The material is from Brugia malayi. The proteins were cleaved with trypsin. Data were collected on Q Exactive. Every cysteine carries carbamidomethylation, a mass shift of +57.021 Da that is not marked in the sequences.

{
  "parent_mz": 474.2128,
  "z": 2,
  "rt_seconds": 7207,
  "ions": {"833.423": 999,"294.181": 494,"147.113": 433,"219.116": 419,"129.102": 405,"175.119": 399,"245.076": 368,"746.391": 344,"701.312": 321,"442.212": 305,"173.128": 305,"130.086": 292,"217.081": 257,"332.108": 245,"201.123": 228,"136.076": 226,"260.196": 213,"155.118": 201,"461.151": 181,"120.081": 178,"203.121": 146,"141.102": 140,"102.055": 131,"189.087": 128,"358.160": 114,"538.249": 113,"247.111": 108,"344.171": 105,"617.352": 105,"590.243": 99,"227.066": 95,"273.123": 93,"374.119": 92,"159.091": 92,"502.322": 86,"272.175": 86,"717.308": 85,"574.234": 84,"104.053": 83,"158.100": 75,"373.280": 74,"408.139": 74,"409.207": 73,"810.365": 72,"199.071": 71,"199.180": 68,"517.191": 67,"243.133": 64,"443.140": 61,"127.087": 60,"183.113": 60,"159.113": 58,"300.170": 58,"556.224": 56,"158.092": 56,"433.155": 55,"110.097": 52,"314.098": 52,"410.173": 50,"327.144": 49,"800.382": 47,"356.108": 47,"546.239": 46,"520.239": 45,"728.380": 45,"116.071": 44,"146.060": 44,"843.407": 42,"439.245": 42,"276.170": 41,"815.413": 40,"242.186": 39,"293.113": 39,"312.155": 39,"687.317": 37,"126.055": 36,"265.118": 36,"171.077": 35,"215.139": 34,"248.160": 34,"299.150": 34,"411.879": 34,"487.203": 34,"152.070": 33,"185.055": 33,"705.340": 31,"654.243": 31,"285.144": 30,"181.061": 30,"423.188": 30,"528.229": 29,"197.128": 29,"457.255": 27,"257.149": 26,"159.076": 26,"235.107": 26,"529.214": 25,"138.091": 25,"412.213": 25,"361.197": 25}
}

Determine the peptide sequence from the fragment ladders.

Precursor m/z = 474.2128, charge = 2+, neutral mass = 946.411 Da.

y ladder, starting at 19.018 for water plus a proton, read from the C-terminus:
y1 147.113: +128.095 = K
y2 294.181: +147.068 = F
y3 409.207: +115.026 = D
y4 538.249: +129.042 = E
y5 701.312: +163.063 = Y
y6 800.382: +99.070 = V
From the last y ion to the intact peptide (MH+): 147.04 = M(+15.99)

b series | from N-terminus | start H+ (1.007):
b2 247.111: +246.104 = tentatively M(+15.99) + V, order unknown
b3 410.173: +163.062 = Y
b5 654.243: +244.070 = tentatively D + E, or M(+15.99) + P, order unknown
Subtracting water and the last b ion from MH+: 275.16 = tentatively F + K, order unknown

Spectrum assigned to M(+15.99)VYEDFK (calc. 946.411 Da).

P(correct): 0.99
Fragment matches:
102.06  immonium E
104.05  immonium M
120.08  immonium F
129.10  y1-H2O
130.09  y1-NH3
136.08  immonium Y
147.11  y1
183.11  b2-CH4SO
219.12  a2
247.11  b2
276.17  y2-H2O
294.18  y2
408.14  internal YED
409.21  y3
410.17  b3
442.21  precursor-CH4SO++
520.24  y4-H2O
538.25  y4
590.24  b5-CH4SO
654.24  b5
701.31  y5
800.38  y6
Likely interfering peptide: ISEDELLK (2+), giving b2 201.12, y2 260.20, y3 373.28, y4 502.32, b5 574.23, y5 617.35, b6 687.32, y6 746.39, y7 833.42